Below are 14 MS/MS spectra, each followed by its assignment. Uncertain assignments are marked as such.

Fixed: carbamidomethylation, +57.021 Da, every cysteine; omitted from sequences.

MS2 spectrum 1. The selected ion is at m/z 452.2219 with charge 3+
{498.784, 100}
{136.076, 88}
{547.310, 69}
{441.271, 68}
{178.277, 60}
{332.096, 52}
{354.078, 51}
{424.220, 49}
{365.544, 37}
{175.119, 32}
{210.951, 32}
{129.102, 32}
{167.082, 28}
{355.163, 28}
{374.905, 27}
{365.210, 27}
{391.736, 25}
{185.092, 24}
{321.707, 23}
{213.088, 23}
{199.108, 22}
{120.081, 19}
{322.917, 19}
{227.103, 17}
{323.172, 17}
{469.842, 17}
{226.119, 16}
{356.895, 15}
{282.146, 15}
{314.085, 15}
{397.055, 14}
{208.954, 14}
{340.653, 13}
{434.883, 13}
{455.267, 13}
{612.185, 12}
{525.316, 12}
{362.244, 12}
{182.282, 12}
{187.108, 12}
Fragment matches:
y1 +R	175.119
y5^2+	321.707
y7-H3PO4^2+	391.736
y8-H3PO4^2+	441.271
y9-H3PO4^2+	498.784
y10-H3PO4^2+	547.310
Y immonium	136.076
Suggested sequence: YPDVAS[Phospho]PTLRR
ID confidence: 98%
Other candidates: -
Modifications: phosphorylation on S6
Cleavages seen: 2 of 10

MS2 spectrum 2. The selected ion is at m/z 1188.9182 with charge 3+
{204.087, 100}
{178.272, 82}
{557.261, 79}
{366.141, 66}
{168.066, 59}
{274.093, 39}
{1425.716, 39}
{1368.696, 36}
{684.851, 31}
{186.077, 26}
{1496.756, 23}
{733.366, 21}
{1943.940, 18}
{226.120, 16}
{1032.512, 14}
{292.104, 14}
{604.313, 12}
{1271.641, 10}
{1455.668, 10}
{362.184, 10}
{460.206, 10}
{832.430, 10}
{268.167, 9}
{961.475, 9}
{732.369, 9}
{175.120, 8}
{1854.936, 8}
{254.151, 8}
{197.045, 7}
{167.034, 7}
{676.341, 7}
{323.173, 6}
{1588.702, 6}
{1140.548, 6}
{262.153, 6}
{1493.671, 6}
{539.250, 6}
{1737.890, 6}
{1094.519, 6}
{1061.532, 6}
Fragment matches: no assignments
Suggested sequence: unknown

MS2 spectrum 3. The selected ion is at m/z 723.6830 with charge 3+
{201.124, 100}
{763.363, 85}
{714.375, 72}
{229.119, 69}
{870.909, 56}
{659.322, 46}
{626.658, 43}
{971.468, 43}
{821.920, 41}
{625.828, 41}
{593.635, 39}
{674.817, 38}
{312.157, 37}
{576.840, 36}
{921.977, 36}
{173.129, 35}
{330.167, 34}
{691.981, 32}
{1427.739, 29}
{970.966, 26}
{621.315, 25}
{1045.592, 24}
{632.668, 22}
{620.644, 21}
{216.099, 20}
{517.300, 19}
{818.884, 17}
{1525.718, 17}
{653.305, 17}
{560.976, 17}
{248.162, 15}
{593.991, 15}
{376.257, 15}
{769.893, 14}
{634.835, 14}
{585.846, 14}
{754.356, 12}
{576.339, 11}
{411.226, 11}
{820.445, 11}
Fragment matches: no assignments
Suggested sequence: no peptide assigned

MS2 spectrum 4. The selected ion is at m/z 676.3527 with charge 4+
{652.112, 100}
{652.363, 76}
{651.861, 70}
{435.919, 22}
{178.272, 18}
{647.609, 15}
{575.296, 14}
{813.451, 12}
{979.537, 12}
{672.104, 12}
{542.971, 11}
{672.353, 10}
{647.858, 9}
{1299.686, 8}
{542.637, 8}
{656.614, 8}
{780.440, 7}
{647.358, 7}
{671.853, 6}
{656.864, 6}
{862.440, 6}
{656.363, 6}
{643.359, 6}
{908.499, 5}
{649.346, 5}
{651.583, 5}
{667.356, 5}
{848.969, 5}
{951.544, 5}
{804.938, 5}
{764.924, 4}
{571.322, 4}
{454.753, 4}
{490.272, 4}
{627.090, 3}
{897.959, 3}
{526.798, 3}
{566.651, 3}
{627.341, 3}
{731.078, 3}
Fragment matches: no assignments
Suggested sequence: unidentified

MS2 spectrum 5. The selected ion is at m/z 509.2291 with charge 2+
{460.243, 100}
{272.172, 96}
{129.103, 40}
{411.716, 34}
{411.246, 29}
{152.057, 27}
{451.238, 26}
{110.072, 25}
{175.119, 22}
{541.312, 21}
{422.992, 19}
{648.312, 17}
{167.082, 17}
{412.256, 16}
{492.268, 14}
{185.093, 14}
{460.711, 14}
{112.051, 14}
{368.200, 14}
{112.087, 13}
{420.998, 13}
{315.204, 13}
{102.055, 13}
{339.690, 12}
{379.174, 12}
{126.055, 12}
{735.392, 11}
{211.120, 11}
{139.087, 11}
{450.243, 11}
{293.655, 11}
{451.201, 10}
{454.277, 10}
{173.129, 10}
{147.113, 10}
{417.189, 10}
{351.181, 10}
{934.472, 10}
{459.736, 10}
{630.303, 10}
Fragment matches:
y1 +R	175.119
y2 +P	272.172
y7^2+	417.189
b2 +PS	185.093
b4 +GH	379.174
y4-H3PO4	454.277
y5-H3PO4	541.312
y6-H3PO4^2+	339.690
y7-H3PO4	735.392
y7-H3PO4^2+	368.200
y8-H3PO4^2+	411.716
b2-H2O	167.082
b7-H3PO4	648.312
a4	351.181
prec-H3PO4^2+	460.243
H immonium	110.072
R-NH3 immonium	112.087
Suggested sequence: PSGHSLS[Phospho]PR
ID confidence: 98%
Other candidates: -
Modifications: phosphorylation on S7
Cleavages seen: 4 of 8

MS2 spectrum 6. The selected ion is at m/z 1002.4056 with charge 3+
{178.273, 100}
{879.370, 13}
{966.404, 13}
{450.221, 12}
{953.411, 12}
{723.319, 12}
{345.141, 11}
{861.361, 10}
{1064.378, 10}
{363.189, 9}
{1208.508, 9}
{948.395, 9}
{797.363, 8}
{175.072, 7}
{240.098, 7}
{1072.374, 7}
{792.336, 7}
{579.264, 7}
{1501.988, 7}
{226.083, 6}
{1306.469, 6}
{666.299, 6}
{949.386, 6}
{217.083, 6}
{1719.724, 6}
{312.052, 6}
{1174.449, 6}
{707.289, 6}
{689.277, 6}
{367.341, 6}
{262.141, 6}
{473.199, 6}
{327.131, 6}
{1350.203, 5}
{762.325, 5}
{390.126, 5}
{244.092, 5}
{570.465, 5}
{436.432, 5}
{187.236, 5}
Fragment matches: no assignments
Suggested sequence: no confident match

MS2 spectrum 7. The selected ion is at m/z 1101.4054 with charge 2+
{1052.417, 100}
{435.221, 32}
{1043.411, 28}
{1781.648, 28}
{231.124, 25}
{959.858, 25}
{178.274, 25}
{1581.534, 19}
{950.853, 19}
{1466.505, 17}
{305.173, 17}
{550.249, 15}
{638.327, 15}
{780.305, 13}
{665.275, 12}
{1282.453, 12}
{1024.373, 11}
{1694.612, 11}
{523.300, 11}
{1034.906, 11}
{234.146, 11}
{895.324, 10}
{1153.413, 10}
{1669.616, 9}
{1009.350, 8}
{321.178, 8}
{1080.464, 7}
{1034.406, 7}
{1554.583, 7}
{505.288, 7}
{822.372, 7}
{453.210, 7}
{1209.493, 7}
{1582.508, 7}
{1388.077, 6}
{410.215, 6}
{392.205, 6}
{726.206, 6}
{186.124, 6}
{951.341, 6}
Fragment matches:
y2 +SK	234.146
y3 +S	321.178
y5 +GG	435.221
y6 +D	550.249
y7 +D	665.275
y8 +D	780.305
y9 +D	895.324
y10 +E	1024.373
y11 +E	1153.413
y12 +E	1282.453
b2 +GK	186.124
b4 +HS	410.215
b5 +L	523.300
b6 +D	638.327
y14-H3PO4	1466.505
y15-H3PO4	1581.534
y16-H3PO4	1694.612
y17-H3PO4	1781.648
y18-H3PO4^2+	959.858
b3-H2O	305.173
b4-H2O	392.205
b5-H2O	505.288
b8-H3PO4	822.372
b10-H3PO4	1080.464
b14-H3PO4	1554.583
b15-H3PO4	1669.616
prec-H3PO4^2+	1052.417
int. HSLD	453.210
Suggested sequence: GKHSLDS[Phospho]DEEEDDDDGGSSK
ID confidence: 99%
Other candidates: -
Modifications: phosphorylation on S7
Cleavages seen: 14 of 19

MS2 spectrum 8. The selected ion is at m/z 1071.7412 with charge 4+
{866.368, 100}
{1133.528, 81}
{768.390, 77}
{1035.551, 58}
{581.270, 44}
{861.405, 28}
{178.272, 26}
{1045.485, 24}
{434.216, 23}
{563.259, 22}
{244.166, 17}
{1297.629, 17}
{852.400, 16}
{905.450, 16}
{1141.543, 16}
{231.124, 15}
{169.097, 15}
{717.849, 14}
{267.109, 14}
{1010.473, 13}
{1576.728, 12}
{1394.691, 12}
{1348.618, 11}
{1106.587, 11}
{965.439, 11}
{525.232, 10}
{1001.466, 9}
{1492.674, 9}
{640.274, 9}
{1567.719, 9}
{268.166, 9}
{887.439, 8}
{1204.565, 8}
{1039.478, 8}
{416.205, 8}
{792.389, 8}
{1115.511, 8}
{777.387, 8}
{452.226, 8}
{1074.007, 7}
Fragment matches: no assignments
Suggested sequence: unidentified

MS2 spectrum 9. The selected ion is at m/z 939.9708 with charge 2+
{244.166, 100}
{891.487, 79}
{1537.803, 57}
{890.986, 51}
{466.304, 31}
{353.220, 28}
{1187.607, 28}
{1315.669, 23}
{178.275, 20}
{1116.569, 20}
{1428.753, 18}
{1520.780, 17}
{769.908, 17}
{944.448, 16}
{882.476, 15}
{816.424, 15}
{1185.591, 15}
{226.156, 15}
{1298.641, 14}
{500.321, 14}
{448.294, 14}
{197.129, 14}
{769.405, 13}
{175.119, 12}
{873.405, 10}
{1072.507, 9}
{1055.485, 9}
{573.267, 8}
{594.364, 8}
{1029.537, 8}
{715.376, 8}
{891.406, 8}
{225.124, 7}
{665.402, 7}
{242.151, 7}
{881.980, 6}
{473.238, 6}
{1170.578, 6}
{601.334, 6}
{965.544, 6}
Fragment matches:
y2 +PK	244.166
y4 +ND	473.238
y5 +K	601.334
y6 +N	715.376
y7 +T	816.424
y9 +NV	1029.537
y10 +S	1116.569
y11 +A	1187.607
y12 +Q	1315.669
y13 +L	1428.753
y2-H2O	226.156
y11-NH3	1170.578
y12-NH3	1298.641
b2-H3PO4	225.124
b3-H3PO4	353.220
b4-H3PO4	466.304
b5-H3PO4	594.364
b6-H3PO4	665.402
b9-H3PO4	965.544
b14-H3PO4	1537.803
b14-H3PO4^2+	769.405
prec-H3PO4^2+	890.986
int. LQ	242.151
b14-H3PO4^2+ 13C	769.908
prec-H3PO4^2+ 13C	891.487
Suggested sequence: [Acetyl]-S[Phospho]LKLQASNVTNKNDPK
ID confidence: 99%
Other candidates: -
Modifications: acetylation on the N-terminus and phosphorylation on S1
Cleavages seen: 10 of 15

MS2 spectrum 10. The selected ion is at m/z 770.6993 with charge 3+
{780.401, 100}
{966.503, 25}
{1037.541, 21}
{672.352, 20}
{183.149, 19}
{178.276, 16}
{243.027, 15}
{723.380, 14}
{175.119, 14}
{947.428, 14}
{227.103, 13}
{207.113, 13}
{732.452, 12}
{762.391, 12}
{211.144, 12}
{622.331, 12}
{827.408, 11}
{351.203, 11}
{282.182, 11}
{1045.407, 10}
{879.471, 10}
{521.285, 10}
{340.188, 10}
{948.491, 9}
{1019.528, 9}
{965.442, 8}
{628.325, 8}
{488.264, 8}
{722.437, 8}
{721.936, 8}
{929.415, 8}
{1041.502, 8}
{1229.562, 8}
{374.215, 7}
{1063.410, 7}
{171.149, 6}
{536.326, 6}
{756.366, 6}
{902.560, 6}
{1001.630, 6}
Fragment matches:
y1 +R	175.119
y3 +AQ	374.215
y4 +F	521.285
y5 +T	622.331
y6 +T	723.380
y7 +G	780.401
y8 +V	879.471
y9 +S	966.503
y10 +A	1037.541
b9	1063.410
y7-H2O	762.391
y9-H2O	948.491
y10-H2O	1019.528
b9-H3PO4	965.442
b9-H2O	1045.407
a2	207.113
int. PL-CO	183.149
int. PL	211.144
int. PLA	282.182
Suggested sequence: SFTQSS[Phospho]PTFPLASVGTTFAQR
ID confidence: 55%
Other candidates: SFTQS[Phospho]SPTFPLASVGTTFAQR [20%]; S[Phospho]FTQSSPTFPLASVGTTFAQR [15%]; SFT[Phospho]QSSPTFPLASVGTTFAQR [5%]
Positional isomers that this scan does not fully resolve.

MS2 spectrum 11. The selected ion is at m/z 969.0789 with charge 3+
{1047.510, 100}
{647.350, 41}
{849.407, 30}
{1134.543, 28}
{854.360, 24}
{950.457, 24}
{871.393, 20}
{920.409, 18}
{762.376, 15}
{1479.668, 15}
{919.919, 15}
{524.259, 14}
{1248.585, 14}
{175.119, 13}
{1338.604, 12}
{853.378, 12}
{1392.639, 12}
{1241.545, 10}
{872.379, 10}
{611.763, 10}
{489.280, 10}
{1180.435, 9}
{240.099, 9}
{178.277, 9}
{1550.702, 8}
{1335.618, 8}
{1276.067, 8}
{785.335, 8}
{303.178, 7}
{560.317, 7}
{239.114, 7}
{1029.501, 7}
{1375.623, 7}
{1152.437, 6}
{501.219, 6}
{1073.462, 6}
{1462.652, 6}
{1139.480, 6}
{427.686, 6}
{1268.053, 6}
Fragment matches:
y1 +R	175.119
y2 +Q	303.178
y4 +SV	489.280
y5 +A	560.317
y6 +S	647.350
y7 +D	762.376
y8 +S	849.407
y9 +T	950.457
y10 +P	1047.510
y10^2+	524.259
y11 +S	1134.543
y12 +N	1248.585
y13 +S	1335.618
y14 +G	1392.639
y15 +S	1479.668
y16 +A	1550.702
y19^2+ +MGT	920.409
y10-H2O	1029.501
y14-NH3	1375.623
y15-NH3	1462.652
y26-H3PO4^2+	1276.067
b2-H2O	239.114
b2-NH3	240.099
b7-NH3	785.335
b8-H3PO4	871.393
b10-NH3	1180.435
Suggested sequence: QQNSGRMS[Phospho]PMGTASGSNSPTSDSASVQR
ID confidence: 85%
Other candidates: QQNSGRMSPMGT[Phospho]ASGSNSPTSDSASVQR [5%]; QQNS[Phospho]GRMSPMGTASGSNSPTSDSASVQR [5%]
Positional isomers that this scan does not fully resolve.
Modifications: phosphorylation on S8
Cleavages seen: 16 of 27

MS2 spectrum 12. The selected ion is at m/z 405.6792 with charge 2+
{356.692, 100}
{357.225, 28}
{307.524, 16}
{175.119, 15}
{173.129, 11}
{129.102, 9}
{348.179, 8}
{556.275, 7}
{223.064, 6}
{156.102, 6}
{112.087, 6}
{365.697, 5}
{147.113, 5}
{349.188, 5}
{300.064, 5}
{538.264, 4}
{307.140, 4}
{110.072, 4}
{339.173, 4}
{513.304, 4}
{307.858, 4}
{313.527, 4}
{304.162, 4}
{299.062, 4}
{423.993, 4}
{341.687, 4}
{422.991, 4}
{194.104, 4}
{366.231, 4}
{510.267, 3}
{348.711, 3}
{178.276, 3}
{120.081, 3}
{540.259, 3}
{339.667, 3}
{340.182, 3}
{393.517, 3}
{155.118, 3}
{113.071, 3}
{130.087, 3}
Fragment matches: no assignments
Suggested sequence: no peptide assigned

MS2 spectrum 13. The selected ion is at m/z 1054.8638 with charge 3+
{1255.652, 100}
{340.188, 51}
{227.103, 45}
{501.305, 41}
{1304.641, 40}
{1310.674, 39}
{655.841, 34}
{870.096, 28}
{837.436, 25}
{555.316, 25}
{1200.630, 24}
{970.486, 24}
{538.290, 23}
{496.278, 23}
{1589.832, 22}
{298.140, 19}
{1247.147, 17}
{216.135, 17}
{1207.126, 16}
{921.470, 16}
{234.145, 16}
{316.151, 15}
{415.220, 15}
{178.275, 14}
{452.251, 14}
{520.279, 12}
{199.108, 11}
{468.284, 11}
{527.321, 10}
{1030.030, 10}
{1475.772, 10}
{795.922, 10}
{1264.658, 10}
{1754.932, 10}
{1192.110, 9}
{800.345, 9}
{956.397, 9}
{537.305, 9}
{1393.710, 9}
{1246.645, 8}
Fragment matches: no assignments
Suggested sequence: no confident match

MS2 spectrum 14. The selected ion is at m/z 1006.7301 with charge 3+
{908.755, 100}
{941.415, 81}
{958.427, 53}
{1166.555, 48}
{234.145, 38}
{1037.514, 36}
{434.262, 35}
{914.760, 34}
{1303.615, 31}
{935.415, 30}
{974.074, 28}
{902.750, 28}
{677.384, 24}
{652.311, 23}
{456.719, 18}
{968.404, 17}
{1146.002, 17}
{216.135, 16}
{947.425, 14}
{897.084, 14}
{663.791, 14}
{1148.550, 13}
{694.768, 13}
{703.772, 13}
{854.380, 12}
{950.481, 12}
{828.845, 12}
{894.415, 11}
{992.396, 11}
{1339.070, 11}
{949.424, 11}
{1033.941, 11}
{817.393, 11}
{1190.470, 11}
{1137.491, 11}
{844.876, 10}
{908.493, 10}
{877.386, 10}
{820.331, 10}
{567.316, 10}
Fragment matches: no assignments
Suggested sequence: no peptide assigned

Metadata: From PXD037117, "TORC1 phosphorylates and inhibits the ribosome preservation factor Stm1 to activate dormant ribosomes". Species listed for the study: Saccharomyces cerevisiae and Homo sapiens. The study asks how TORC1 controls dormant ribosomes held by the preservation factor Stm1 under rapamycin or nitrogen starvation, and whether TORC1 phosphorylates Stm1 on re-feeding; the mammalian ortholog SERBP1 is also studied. Measured on Orbitrap Fusion Lumos.